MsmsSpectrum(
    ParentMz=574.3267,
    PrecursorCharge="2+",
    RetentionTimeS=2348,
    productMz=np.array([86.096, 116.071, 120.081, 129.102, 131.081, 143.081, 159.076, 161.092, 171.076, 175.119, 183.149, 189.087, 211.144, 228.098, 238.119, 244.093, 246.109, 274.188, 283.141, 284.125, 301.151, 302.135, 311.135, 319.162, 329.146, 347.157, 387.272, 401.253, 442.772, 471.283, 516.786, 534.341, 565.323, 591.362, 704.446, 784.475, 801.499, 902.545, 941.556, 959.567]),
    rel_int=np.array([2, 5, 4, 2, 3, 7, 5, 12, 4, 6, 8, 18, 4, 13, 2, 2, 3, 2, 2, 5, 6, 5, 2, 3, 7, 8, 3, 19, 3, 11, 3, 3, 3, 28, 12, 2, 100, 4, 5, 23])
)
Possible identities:
1. STGTPIGFIVR, probability 99%
Chemical formula: C52H86N14O15 | Calculated mass: 1146.6397 Da | Bond coverage: 9 of 10 | Precursor neutral mass: 1146.639 Da
Peak labels: 86.096 imm L/I, 120.081 imm F, 131.081 TG-CO internal, 159.076 TG internal, 161.092 a(2), 171.076 b(2)-H2O, 175.119 y(1), 183.149 PI-CO internal, 189.087 b(2), 211.144 PI internal, 228.098 b(3)-H2O, 246.109 b(3), 274.188 y(2), 319.162 a(4), 329.146 b(4)-H2O, 347.157 b(4), 387.272 y(3), 401.253 y(7)²⁺, 442.772 y(8)-H2O²⁺, 471.283 y(9)-H2O²⁺, 534.341 y(4), 565.323 parent-H2O²⁺, 591.362 y(5), 704.446 y(6), 784.475 y(7)-NH3, 801.499 y(7), 902.545 y(8), 941.556 y(9)-H2O, 959.567 y(9)

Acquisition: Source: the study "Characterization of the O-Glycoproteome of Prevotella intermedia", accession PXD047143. Sample: Prevotella intermedia ATCC 25611 = DSM 20706. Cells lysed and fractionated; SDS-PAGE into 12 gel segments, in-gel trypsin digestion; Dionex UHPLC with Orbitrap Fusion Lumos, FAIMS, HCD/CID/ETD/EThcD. Sample details: strain: ATCC 25611. The protein sample was treated with trypsin for digestion. The experiment used Orbitrap Fusion Lumos as its mass spectrometer.